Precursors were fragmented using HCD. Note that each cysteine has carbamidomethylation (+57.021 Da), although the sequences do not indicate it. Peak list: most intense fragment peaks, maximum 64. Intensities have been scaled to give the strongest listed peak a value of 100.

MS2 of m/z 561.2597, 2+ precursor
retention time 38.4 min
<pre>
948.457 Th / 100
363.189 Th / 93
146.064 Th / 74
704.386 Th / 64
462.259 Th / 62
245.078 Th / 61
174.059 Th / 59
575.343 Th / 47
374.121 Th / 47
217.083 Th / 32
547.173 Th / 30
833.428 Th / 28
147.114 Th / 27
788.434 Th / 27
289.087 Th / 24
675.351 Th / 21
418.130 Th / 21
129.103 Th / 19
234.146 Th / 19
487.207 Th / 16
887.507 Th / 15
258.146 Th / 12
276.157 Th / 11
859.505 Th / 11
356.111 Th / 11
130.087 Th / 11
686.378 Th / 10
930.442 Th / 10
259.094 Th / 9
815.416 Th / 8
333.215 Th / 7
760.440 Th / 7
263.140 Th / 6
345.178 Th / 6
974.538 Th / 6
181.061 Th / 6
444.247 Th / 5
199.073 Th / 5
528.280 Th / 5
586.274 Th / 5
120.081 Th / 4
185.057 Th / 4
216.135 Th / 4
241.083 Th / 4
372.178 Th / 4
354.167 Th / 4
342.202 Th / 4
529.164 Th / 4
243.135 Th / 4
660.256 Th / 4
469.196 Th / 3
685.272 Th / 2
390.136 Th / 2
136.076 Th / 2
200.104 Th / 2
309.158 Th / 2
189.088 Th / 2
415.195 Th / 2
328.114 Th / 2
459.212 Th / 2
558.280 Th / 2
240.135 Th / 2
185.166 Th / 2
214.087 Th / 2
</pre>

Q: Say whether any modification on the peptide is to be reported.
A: Yes. What should be reported: acetylation on the N-terminus.

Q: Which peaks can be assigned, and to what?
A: 948.46: y8, 363.19: y3, 146.06: a1, 704.39: y6, 462.26: y4, 245.08: internal-DE, 174.06: b1, 575.34: y5, 374.12: internal-DEE, 217.08: internal-SE, 547.17: b4, 833.43: y7, 147.11: y1, 289.09: b2, 418.13: b3, 129.10: y1-H2O, 487.21: internal-DEEI, 258.15: y2-H2O, 276.16: y2, 356.11: internal-DEE-H2O, 130.09: y1-NH3, 686.38: y6-H2O, 930.44: y8-H2O, 259.09: internal-EE, 815.42: y7-H2O, 345.18: y3-H2O, 444.25: y4-H2O, 199.07: internal-SE-H2O, 241.08: internal-EE-H2O, 372.18: internal-EEI, 354.17: internal-EEI-H2O, 342.20: internal-EIV, 529.16: b4-H2O, 243.14: internal-EI, 660.26: b5, 390.14: a3, 189.09: internal-SE-CO

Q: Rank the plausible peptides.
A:
1) [Acetyl]-MDEEIVSEK (very strong, 99%)

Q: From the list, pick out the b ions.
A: b1, b2, b3, b4 and b5.

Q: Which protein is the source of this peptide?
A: Sodium/hydrogen exchanger 6 (SLC9A6, Q92581), residues 53 to 61.